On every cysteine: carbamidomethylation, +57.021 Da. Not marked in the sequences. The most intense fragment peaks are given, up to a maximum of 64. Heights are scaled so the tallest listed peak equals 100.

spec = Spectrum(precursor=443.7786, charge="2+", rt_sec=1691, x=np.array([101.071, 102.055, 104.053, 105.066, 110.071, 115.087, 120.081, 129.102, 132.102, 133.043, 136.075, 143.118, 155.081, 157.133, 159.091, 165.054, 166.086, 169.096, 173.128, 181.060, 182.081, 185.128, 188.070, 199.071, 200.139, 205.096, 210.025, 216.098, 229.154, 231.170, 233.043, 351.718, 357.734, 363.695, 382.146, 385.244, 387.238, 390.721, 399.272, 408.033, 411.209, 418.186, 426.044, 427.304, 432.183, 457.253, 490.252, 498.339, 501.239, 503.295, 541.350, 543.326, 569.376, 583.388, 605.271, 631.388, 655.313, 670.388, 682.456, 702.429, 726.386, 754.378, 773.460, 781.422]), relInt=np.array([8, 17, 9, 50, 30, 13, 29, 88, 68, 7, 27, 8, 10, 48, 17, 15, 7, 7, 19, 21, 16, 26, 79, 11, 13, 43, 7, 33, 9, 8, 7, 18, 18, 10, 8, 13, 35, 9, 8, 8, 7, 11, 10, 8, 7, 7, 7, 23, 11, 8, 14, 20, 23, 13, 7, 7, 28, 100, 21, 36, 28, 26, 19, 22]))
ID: LAAKKAVW
Reliability: near certain, 99%
Modifications: none
Molecular formula: C43H71N11O9
Cleavages seen: 6 of 7
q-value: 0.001
Protein match: MAP7 domain-containing protein 1 (MAP7D1, Q3KQU3)
Protein positions: 153-160
Organism: Homo sapiens
Matched peaks:
a2	157.133
immonium W	159.091
b2	185.128
y1	205.096
y6^2+	351.718
y7^2+	387.238
int. AAKK	399.272
int. KKAV	427.304
y4	503.295
b6	583.388
y5	631.388
b7	682.456
y6	702.429
y7	773.460
Likely interfering peptide: SQERPGVL (2+, m/z 443.24): y1 132.102, b2 216.098, y2 231.170, y4 385.244, b4 501.239, b6 655.313, y6 670.388, b7 754.378

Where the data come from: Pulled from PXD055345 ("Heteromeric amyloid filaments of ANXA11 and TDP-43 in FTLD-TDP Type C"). Sample: Homo sapiens. Recorded for this sample: material: prefrontal cortex, sarkosyl-insoluble filament extract; clinical group: FTLD-TDP type C; extract: sarkosyl-insoluble, chymotrypsin digest; fraction: 1. The peptides result from digestion with chymotrypsin. The mass spectrometer used was Q Exactive Plus, with HCD as the fragmentation method.